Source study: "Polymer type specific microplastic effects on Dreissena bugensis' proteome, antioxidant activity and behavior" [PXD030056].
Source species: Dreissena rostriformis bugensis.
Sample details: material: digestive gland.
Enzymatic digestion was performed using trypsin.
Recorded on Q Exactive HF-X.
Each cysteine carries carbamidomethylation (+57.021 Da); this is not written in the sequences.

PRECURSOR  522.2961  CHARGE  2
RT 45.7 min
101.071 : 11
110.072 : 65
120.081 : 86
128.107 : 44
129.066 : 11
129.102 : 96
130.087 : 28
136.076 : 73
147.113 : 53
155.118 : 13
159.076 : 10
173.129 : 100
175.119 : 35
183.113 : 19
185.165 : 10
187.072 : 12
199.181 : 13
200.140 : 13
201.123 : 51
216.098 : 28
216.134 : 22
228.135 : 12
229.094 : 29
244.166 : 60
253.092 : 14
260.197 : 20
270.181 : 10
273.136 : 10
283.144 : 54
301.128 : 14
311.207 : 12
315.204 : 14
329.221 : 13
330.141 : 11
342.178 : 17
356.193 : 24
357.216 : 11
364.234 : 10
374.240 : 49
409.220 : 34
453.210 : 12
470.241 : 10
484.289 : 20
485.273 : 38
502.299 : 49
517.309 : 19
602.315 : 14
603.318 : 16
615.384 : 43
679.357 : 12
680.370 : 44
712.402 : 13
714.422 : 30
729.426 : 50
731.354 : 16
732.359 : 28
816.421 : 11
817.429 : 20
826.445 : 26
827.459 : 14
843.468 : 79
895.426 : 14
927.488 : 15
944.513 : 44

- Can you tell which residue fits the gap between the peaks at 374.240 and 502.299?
  Taking the difference yields 128.059, in agreement with glutamine (Q), residue mass 128.059.

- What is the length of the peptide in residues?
  Its length is 9 residues.

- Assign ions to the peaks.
  147.113,y1 +K
260.197,y2 +L
374.240,y3 +N
502.299,y4 +Q
615.384,y5 +L
729.426,y6 +N
843.468,y7 +N
944.513,y8 +T
201.123,b2 +VT
129.102,y1-H2O
130.087,y1-NH3
357.216,y3-NH3
484.289,y4-H2O
485.273,y4-NH3
712.402,y6-NH3
826.445,y7-NH3
927.488,y8-NH3
183.113,b2-H2O
173.129,a2
330.141,internal-TNN
342.178,internal-NNL
356.193,internal-NLQ
101.071,imm. Q

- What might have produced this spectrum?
  VTNNLQNLK
Estimated confidence: 99%